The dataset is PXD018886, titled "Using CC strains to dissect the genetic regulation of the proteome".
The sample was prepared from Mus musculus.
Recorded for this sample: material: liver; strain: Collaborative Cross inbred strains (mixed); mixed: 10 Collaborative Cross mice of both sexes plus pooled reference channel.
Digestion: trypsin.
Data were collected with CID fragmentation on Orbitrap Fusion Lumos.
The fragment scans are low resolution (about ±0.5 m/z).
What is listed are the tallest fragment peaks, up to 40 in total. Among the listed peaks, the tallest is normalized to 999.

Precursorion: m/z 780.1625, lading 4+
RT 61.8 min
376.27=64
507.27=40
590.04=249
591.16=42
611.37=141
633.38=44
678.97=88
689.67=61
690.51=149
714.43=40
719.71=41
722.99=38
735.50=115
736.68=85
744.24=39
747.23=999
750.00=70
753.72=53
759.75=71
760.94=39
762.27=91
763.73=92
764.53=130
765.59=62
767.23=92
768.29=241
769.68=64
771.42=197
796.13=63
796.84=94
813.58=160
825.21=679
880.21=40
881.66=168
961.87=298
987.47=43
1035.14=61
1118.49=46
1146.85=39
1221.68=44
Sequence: (tmt)-DSASPSTSSFC(cam)LGVPVATSSHVPIQK(tmt)
Posterior probability: 90%
Theoretical neutral mass: 3116.6218 Da | Error: -0.3 ppm | Matched intensity: 63% | Protein: Cullin-4B (Cul4b, A2A432) | Position in protein: 146-171 | Order not fixed by the main ion series: D1-S9, P15-V22, P23-Q25
Marked peaks:
* 376.27 = y(1)
* 714.43 = y(4)
* 747.23 = y(12)^2+
* 796.84 = y(13)^2+
* 825.21 = y(14)^2+
* 881.66 = y(15)^2+
* 961.87 = y(16)^2+
* 1035.14 = y(17)^2+
* 690.51 = y(17)^3+
* 678.97 = b(11)^2+
* 735.50 = b(12)^2+
* 763.73 = b(13)^2+
* 590.04 = b(4) or b(10)-H2O^2+
* 813.58 = y(5) or b(14)^2+